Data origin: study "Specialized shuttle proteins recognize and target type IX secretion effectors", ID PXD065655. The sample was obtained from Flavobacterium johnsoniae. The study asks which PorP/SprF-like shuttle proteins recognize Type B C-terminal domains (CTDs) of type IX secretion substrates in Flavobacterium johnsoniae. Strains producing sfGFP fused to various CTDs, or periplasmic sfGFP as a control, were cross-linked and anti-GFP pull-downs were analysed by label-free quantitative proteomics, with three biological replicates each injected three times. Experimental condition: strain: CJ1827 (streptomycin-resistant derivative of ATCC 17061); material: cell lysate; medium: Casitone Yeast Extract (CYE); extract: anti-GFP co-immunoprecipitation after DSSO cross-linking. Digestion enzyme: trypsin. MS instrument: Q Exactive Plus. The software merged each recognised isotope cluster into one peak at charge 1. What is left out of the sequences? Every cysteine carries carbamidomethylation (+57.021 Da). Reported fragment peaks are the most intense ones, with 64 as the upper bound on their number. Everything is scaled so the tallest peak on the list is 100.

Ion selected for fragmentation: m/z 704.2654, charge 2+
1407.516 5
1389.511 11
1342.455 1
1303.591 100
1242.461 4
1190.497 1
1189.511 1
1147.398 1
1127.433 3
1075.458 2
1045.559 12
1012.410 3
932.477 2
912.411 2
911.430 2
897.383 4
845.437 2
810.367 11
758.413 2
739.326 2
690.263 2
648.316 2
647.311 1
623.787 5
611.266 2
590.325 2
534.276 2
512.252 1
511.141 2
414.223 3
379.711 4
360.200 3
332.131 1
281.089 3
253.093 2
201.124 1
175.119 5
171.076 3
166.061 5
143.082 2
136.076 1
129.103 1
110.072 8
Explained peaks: 175.119 [y(1)], 611.266 [y(4)], 739.326 [y(5)], 810.367 [y(6)], 897.383 [y(7)], 1012.410 [y(8)], 1127.433 [y(9)], 1242.461 [y(10)], 166.061 [b(1)], 281.089 [b(2)], 511.141 [b(4)], 253.093 [a(2)], 1407.516 [p], 110.072 [immonium H]
Top hit: [+27.9949]-HDDDSAQECFR [0.90]
Precursor error: +0.4 ppm; Share of listed intensity explained: 25%; Cleavages seen: 8 of 10; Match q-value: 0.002; Residues the ladder does not order: E8-F10